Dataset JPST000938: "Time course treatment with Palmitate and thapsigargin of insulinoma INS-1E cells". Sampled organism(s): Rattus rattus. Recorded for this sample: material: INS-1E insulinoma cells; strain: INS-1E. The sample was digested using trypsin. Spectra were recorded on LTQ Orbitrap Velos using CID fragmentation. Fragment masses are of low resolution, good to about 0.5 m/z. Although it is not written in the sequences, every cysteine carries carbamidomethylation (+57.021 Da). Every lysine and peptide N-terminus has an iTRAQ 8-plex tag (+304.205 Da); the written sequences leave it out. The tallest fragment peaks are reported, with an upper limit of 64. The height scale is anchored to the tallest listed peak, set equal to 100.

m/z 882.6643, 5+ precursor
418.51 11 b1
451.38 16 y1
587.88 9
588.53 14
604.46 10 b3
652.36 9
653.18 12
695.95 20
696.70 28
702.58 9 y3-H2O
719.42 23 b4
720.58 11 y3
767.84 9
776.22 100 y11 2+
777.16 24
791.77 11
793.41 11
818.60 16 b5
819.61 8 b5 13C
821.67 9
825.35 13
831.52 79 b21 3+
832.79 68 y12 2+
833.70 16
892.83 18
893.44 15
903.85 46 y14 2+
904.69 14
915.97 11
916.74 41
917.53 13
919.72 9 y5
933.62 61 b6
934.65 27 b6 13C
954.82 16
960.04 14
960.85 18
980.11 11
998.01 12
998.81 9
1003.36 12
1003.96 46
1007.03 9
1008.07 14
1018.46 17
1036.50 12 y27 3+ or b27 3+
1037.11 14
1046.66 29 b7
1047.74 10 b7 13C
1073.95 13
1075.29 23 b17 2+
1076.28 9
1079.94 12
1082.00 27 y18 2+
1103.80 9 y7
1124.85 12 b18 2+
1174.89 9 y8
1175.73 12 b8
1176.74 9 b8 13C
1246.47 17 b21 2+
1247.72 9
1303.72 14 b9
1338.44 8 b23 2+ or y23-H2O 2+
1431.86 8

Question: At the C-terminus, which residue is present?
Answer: That is lysine (K).

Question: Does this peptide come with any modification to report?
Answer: No, there is none to report.

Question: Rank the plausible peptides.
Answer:
* LADDVDLEQVANETHGHVGADLAALCSEAALQAIRK, 99%

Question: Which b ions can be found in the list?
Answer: b1, b3, b4, b5, b6, b7, b8, b9, b17, b18 and b21.

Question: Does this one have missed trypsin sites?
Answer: 1 skipped, after R35.